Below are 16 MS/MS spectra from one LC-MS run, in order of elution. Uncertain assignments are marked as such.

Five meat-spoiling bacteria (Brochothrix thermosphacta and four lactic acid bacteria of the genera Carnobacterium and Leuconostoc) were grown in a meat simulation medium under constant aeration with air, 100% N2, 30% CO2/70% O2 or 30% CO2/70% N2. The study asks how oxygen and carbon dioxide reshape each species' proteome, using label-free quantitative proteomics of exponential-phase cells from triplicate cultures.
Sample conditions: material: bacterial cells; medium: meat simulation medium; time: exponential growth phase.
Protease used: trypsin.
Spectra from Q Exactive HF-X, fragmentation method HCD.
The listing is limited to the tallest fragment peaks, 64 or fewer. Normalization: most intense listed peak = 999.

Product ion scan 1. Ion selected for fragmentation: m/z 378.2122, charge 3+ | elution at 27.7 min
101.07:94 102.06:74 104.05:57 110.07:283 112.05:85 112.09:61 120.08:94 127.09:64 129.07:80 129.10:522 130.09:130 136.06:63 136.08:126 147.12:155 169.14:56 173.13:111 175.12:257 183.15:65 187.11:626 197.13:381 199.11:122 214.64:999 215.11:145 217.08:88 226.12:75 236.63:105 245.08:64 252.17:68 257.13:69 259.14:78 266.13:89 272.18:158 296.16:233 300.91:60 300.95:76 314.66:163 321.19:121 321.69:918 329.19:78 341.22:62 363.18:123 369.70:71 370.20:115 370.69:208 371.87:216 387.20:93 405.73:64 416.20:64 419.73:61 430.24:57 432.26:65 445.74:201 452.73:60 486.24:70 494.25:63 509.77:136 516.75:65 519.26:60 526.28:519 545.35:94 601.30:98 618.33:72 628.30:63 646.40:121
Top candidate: QIDETIREK isolated at M+1 [high]
Modified residues: none
Share of listed intensity explained: 18%
Bonds covered: 5 of 8
Peak annotations:
ion	m/z
y1-H2O	129.10
p-H2O+++	371.87
y7++	445.74
y1	147.12
y1-NH3	130.09
y5	646.40
a1	101.07
y4	545.35
Imm-E	102.06
y3	432.26
Imm-R-NH3	112.09
b7-H2O++	419.73

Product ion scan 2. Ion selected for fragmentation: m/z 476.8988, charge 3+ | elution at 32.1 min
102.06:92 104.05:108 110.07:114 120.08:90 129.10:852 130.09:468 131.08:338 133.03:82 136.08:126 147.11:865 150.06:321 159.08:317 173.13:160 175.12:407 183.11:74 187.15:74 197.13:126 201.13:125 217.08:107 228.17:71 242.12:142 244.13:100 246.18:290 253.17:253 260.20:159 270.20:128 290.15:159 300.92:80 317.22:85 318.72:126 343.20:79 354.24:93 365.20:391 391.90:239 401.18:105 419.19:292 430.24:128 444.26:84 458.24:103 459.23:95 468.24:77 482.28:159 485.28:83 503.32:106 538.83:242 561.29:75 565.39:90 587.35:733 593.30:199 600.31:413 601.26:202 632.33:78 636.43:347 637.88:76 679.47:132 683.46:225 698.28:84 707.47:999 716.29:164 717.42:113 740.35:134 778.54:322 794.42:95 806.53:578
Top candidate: KVDAADIDE[-18.0106]AEDR [very low]
Peak annotations:
ion	m/z
b6	600.31
y1	175.12
y3	419.19
y5	601.26
y6	716.29
y2	290.15
y3-H2O	401.18
Imm-E	102.06
y6-H2O	698.28
b5	485.28
b3	343.20
b5-NH3	468.24
b2	228.17

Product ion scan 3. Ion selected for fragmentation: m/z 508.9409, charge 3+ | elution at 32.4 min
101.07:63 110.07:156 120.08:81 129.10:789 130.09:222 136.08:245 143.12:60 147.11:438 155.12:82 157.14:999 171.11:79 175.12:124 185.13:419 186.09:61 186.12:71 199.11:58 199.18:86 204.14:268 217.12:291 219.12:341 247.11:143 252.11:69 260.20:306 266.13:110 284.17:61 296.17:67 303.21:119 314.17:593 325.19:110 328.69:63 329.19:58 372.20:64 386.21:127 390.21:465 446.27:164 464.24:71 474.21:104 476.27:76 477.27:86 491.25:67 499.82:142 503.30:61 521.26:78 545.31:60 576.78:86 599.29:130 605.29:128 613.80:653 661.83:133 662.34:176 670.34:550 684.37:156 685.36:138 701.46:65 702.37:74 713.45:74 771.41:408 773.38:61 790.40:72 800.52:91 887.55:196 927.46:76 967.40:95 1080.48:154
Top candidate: ALIGQNHQTDGELK isolated at M+1 [very high]
Modified residues: none
Share of listed intensity explained: 51%
Bonds covered: 9 of 13
Peak annotations:
ion	m/z
a2	157.14
y1-H2O	129.10
y11++	613.80
y12++	670.34
y1	147.11
b2	185.13
y2	260.20
y1-NH3	130.09
y6	662.34
y4	446.27
Imm-H	110.07
y12-NH3++	661.83
y11-NH3++	605.29
HQ internal	266.13
y10-NH3++	576.78
IG internal	171.11
y9++	521.26
y8	927.46
y7	790.40
y8++	464.24
NH internal	252.11
Imm-Q	101.07
GQ internal	186.09
y7-NH3	773.38
IG-CO internal	143.12

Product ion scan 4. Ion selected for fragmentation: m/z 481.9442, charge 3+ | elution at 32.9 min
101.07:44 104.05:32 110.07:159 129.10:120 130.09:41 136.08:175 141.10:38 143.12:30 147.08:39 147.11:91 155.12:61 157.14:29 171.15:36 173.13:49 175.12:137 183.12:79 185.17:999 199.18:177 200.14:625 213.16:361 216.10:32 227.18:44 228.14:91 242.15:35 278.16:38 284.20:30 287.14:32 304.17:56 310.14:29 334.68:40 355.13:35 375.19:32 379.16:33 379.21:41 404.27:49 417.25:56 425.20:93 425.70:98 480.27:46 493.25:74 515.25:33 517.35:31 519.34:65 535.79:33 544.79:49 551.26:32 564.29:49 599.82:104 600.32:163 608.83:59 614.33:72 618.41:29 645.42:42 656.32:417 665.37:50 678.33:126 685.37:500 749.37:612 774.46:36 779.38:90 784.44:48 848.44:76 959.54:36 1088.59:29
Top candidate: ILQENAEQITKR isolated at M+1 [very high]
Modified residues: none
Share of listed intensity explained: 16%
Bonds covered: 9 of 11
Peak annotations:
ion	m/z
a2	199.18
y10-NH3++	600.32
y1	175.12
y10-H2O++	599.82
y10++	608.83
y11++	665.37
y9++	544.79
y3	404.27
y8++	480.27
Imm-Q	101.07
b2	227.18
y5	645.42
y8	959.54
y6	774.46
y9-H2O++	535.79
y4	517.35
y9	1088.59

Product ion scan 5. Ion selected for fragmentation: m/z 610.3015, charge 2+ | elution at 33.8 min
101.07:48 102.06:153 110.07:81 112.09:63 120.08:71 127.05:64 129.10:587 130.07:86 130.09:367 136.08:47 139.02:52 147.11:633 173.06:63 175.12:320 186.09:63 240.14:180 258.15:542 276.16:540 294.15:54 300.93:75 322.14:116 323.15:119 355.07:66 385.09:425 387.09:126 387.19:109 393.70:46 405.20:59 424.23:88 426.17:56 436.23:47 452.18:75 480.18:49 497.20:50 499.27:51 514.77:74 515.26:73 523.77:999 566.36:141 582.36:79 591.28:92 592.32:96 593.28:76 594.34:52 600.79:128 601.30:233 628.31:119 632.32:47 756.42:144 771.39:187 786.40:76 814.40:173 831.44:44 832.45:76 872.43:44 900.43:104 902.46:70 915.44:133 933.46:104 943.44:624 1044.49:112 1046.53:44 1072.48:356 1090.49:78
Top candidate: GDLGREWEEK isolated at M+1 [very high]
Modified residues: none
Share of listed intensity explained: 64%
Bonds covered: 7 of 9
Peak annotations:
ion	m/z
y8++	523.77
y1	147.11
b8	943.44
y1-H2O	129.10
a3	258.15
y2	276.16
y1-NH3	130.09
b9	1072.48
p-H2O++ M+1	601.30
b7	814.40
Imm-E	102.06
y7-H2O	915.44
p-H2O++	600.79
b6	628.31
a9	1044.49
y3-H2O	387.19
y7	933.46
y4	591.28
a7	786.40
y8-H2O++	514.77
y8-NH3++	515.26
Imm-R-NH3	112.09
b2	173.06
y3	405.20
b5	499.27

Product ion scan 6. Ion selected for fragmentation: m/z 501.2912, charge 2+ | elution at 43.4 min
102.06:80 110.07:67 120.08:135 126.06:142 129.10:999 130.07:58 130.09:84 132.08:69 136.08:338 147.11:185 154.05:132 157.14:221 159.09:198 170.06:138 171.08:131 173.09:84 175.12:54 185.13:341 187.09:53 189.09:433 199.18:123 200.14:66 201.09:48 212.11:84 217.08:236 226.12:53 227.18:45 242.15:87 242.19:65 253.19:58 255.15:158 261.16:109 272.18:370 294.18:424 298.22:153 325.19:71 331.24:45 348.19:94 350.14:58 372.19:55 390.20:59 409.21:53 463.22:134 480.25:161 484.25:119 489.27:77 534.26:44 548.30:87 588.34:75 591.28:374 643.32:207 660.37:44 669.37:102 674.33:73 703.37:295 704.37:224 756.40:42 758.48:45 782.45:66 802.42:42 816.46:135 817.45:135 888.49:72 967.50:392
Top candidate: IALLGAN[+0.9840]GSGK [very high]
Modified residues: deamidation on N7
Error: +12.5 ppm
Share of listed intensity explained: 33%
Bonds covered: 8 of 10
Peak annotations:
ion	m/z
y1-H2O	129.10
y7	591.28
b2	185.13
y8	704.37
a2	157.14
y1	147.11
b3	298.22
y9	817.45
y5	463.22
y4	348.19
LGA internal	242.15
y1-NH3	130.09
y10	888.49
y6	534.26

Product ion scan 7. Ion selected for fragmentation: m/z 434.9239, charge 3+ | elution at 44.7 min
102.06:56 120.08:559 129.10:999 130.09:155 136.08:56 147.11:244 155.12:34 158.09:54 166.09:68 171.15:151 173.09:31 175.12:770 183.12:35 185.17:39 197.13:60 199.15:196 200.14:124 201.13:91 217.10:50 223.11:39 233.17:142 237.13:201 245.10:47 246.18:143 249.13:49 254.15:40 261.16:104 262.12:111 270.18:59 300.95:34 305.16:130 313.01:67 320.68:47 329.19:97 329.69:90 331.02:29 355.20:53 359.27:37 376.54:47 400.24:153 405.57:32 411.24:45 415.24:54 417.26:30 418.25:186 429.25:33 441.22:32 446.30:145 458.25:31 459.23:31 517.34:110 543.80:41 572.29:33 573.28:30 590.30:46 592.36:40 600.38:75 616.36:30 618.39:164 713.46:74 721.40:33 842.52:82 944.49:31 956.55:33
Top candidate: AKFNEIT[-18.0106]ASLVK [moderate]
Peak annotations:
ion	m/z
y1-H2O	129.10
Imm-F	120.08
y1	147.11
y1-NH3	130.09
y4	446.30
y2	246.18
b2	200.14
y5	517.34
y8	842.52
y6	600.38
y7	713.46
Imm-E	102.06
IT[-18.0106]AS internal	355.20
b5	590.30
y11+++	411.24
y10-NH3++	543.80
y3	359.27
b2-NH3	183.12
p-NH3+++	429.25
y9	956.55
b5-H2O	572.29
b9	944.49
y11++	616.36
b5-NH3	573.28

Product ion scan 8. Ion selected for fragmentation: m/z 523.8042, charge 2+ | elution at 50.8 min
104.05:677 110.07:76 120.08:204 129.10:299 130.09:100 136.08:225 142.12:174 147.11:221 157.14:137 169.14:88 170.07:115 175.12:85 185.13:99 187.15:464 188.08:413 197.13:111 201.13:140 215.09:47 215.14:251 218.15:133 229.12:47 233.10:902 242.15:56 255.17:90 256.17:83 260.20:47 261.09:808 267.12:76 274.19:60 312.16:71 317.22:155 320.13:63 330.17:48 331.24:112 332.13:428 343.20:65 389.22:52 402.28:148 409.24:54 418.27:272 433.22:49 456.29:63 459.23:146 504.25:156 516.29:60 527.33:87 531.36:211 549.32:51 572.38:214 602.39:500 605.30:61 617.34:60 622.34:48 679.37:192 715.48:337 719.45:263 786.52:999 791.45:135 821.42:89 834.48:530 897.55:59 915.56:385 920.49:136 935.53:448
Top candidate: MEALALTGIK [moderate]
Peak annotations:
ion	m/z
y8	786.52
a2	233.10
b2	261.09
Imm-M	104.05
y6	602.39
LT-CO internal	187.15
b3	332.13
y9	915.56
y7	715.48
y1-H2O	129.10
y4	418.27
LT internal	215.14
y1	147.11
y5	531.36
y3	317.22
AL-CO internal	157.14
LT-H2O internal	197.13
y1-NH3	130.09
AL internal	185.13
ALA internal	256.17
ALTG internal	343.20
y9-H2O	897.55
y2	260.20

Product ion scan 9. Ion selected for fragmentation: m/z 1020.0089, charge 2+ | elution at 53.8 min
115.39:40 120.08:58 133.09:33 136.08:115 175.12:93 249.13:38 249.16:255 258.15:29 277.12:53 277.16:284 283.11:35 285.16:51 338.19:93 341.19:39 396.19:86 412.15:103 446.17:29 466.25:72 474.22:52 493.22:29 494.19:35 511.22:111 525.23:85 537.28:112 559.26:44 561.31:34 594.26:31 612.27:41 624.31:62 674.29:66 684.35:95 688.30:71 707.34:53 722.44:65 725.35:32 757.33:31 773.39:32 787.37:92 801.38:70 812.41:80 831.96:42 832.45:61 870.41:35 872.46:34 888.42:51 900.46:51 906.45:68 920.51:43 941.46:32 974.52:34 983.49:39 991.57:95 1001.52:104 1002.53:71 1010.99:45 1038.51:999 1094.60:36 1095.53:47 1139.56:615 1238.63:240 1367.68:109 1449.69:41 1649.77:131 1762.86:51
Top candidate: YLINGQ[-17.0265]EVTPEQFAQYR [low]; YLIN[-17.0265]GQEVTPEQFAQYR [very low]
Same sequence; the site is what is uncertain.
Peak annotations for the leading candidate:
ion	m/z
y8	1038.51
y9	1139.56
b2	277.16
a2	249.16
y10	1238.63
y14	1649.77
Imm-Y	136.08
y4	537.28
y11	1367.68
NGQ[-17.0265]E internal	412.15
y5	684.35
y1	175.12
y2	338.19
INGQ[-17.0265] internal	396.19
y6	812.41
y3	466.25
b7	801.38
Imm-F	120.08
ING internal	285.16
b8	900.46
y15	1762.86
p-H2O++	1010.99
b9-H2O	983.49
NGQ[-17.0265] internal	283.11
b5	561.31
a8	872.46
a7	773.39
y7	941.46

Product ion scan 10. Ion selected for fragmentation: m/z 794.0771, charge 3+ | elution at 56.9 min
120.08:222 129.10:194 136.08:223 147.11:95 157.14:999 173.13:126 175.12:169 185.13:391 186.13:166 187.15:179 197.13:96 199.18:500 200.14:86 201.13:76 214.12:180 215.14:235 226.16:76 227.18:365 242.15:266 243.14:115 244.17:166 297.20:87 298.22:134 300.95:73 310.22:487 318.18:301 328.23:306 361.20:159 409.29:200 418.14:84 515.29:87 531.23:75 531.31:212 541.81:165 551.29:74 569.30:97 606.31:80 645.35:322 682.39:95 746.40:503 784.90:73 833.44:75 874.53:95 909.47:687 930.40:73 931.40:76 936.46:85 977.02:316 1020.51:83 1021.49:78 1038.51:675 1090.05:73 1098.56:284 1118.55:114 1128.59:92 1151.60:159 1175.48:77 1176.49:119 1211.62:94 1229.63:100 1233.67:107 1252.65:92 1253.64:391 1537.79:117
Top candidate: AIGMNDLKN[+0.9840]GLTIEYTNGLWR [high]
Modified residues: deamidation on N9
Error: +8.5 ppm
Share of listed intensity explained: 58%
Bonds covered: 13 of 20
Peak annotations:
ion	m/z
a2	157.14
y7	909.47
y8	1038.51
y6	746.40
LTI-H2O internal	310.22
b2	185.13
y5	645.35
LTI internal	328.23
y19++	1098.56
b3	242.15
LT internal	215.14
Imm-Y	136.08
y4	531.31
LT-CO internal	187.15
y1	175.12
y9	1151.60
y2	361.20
y13	1537.79
IE internal	243.14
b12	1229.63
LT-H2O internal	197.13
b12-H2O	1211.62
y10	1252.65
b11	1128.59
GMND internal	418.14
b12-H2O++	606.31
y8-NH3	1021.49
y14++	833.44
y19-NH3++	1090.05

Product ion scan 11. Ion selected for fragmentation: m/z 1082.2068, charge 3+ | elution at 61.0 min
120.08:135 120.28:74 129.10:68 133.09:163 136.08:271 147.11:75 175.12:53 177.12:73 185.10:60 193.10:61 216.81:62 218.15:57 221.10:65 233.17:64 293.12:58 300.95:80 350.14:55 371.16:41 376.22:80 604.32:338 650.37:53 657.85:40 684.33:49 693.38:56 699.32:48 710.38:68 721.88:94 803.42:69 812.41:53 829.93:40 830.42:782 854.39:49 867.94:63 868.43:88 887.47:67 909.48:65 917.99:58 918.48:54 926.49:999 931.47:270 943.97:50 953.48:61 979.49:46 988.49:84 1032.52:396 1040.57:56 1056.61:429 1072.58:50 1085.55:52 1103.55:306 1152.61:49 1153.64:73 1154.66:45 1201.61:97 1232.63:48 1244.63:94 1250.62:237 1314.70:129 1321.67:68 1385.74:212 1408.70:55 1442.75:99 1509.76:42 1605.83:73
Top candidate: EMLAILHTYELAGYETSAFATTPEPMSAAK isolated at M+1 [very high]
Modified residues: none
Share of listed intensity explained: 60%
Bonds covered: 19 of 29
Peak annotations:
ion	m/z
y8	830.42
y10	1032.52
y6	604.32
y11	1103.55
Imm-Y	136.08
y9	931.47
y12	1250.62
b12	1385.74
Imm-F	120.08
b11	1314.70
b13	1442.75
b10	1201.61
b13++	721.88
b18-H2O++	988.49
y4	376.22
y1	147.11
b14	1605.83
b14++	803.42
y13	1321.67
y1-H2O	129.10
b8	909.48
GY internal	221.10
b15++	867.94
GY-CO internal	193.10
YE internal	293.12
y2	218.15
b12++	693.38
y14	1408.70
GYE internal	350.14
y8-H2O	812.41
y11-H2O	1085.55
b9	1072.58
y12-H2O	1232.63
y15	1509.76
b11++	657.85

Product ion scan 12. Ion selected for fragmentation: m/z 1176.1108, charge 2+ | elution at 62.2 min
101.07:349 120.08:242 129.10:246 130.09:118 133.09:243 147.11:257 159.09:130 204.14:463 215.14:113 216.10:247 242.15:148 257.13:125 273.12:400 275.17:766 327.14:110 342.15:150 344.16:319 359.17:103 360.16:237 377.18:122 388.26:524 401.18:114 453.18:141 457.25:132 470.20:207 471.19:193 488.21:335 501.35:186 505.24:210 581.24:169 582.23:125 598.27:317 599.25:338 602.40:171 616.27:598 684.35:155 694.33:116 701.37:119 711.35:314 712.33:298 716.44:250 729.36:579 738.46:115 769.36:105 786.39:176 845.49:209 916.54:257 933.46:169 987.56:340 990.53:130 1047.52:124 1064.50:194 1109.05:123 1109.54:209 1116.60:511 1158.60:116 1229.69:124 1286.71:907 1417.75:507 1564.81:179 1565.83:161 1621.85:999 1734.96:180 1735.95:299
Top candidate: SGQSQQIGFMGIEAAENTLLAGK isolated at M+1 [very high]
Modified residues: none
Share of listed intensity explained: 78%
Bonds covered: 19 of 22
Peak annotations:
ion	m/z
y16	1621.85
y13	1286.71
y3	275.17
b6	616.27
b7	729.36
y4	388.26
y11	1116.60
y14	1417.75
y2	204.14
b3	273.12
Imm-Q	101.07
y10	987.56
b6-NH3	599.25
b5	488.21
QSQ internal	344.16
b6-H2O	598.27
b7-H2O	711.35
b7-NH3	712.33
y1	147.11
y7	716.44
QS internal	216.10
y1-H2O	129.10
Imm-F	120.08
b4	360.16
y8	845.49
b5-H2O	470.20
b10	1064.50
b5-NH3	471.19
y5	501.35
b8	786.39
y6	602.40
b9	933.46
b4-H2O	342.15
QI internal	242.15
QQ internal	257.13
y12	1229.69
a7	701.37
y1-NH3	130.09
GQSQ internal	401.18
TL internal	215.14
b8-NH3	769.36

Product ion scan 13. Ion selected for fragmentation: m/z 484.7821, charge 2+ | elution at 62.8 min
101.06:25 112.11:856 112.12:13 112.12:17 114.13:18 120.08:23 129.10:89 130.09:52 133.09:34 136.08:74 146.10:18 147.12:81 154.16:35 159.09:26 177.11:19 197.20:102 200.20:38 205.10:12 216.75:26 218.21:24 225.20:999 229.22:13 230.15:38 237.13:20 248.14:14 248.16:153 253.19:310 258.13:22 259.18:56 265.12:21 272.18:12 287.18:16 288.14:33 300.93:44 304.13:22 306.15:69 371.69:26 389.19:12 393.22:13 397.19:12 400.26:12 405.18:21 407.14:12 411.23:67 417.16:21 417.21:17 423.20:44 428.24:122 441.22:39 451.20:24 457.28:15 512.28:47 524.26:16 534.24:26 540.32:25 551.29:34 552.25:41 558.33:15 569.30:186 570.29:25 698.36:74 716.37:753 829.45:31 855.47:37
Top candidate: [+26.0157]-ILFGTYTK [moderate]
Peak annotations:
ion	m/z
a2	225.20
a1	112.11
y6	716.37
b2	253.19
y5	569.30
y2	248.16
y1-H2O	129.10
y1	147.12
Imm-Y	136.08
y6-H2O	698.36
FGT internal	306.15
y3	411.23
y1-NH3	130.09
y4	512.28
y2-H2O	230.15
y5-H2O	551.29
FGT-H2O internal	288.14
y7	829.45
b5-H2O	540.32
Imm-F	120.08
TY internal	265.12
TY-CO internal	237.13
b5	558.33
b4	457.28
y3-H2O	393.22
b3	400.26
FG internal	205.10

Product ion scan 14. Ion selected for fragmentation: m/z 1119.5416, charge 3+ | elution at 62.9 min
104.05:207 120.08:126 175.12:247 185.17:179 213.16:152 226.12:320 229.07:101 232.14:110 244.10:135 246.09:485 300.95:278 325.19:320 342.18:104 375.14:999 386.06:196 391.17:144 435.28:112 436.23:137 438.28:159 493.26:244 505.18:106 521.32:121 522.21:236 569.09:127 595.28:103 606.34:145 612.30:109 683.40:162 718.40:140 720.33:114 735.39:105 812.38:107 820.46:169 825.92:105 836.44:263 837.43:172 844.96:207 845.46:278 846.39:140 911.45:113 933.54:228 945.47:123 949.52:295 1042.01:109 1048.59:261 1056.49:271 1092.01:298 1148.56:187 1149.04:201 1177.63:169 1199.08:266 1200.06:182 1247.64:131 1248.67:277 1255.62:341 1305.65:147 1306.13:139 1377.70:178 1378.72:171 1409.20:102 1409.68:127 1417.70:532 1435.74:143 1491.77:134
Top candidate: MNEFPQVLTIAGSDSDGSAGMQADLHTFFIR isolated at M+1 [very high]
Modified residues: none
Share of listed intensity explained: 56%
Bonds covered: 16 of 30
Peak annotations:
ion	m/z
b3	375.14
y27++	1417.70
b2	246.09
y24++	1255.62
PQ internal	226.12
PQV internal	325.19
y21++	1092.01
y20++	1056.49
y23++	1199.08
y1	175.12
b4	522.21
y7	933.54
Imm-M	104.05
y22++	1148.56
VL-CO internal	185.17
y11	1378.72
y6	820.46
y5	683.40
PQVL internal	438.28
VL internal	213.16
NEF internal	391.17
y12	1435.74
b7	846.39
NE internal	244.10
Imm-F	120.08
y3	435.28
b4-NH3	505.18
y15++	825.92
y27-NH3++	1409.20
b2-NH3	229.07

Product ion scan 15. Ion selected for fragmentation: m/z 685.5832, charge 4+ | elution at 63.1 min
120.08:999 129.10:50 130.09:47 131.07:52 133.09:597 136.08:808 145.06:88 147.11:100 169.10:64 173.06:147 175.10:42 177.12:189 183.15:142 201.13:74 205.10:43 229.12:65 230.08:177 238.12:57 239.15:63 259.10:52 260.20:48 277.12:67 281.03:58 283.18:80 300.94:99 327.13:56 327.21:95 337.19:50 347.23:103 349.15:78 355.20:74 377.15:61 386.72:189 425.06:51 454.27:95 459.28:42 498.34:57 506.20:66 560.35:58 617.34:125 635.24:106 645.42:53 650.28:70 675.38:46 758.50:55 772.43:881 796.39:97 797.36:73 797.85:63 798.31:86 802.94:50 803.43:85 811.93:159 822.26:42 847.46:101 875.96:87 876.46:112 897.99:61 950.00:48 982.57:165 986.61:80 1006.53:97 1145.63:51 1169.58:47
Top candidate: no peptide assigned

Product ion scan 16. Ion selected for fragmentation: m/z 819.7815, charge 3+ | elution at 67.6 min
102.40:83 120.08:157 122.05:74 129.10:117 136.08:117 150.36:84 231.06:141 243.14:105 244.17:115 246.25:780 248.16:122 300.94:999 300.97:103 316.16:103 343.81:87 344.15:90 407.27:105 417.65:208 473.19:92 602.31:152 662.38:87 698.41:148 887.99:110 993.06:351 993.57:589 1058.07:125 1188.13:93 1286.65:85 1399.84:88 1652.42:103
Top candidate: N[+0.9840]DIEPIITLSHFELPYNLVTK [high]
Modified residues: deamidation on N1
Error: +15.8 ppm
Share of listed intensity explained: 34%
Bonds covered: 5 of 20
Peak annotations:
ion	m/z
y17++ M+1	993.57
y17++	993.06
Imm-F	120.08
b2	231.06
y2	248.16
Imm-Y	136.08
y1-H2O	129.10
y15++	887.99
b4	473.19
b3	344.15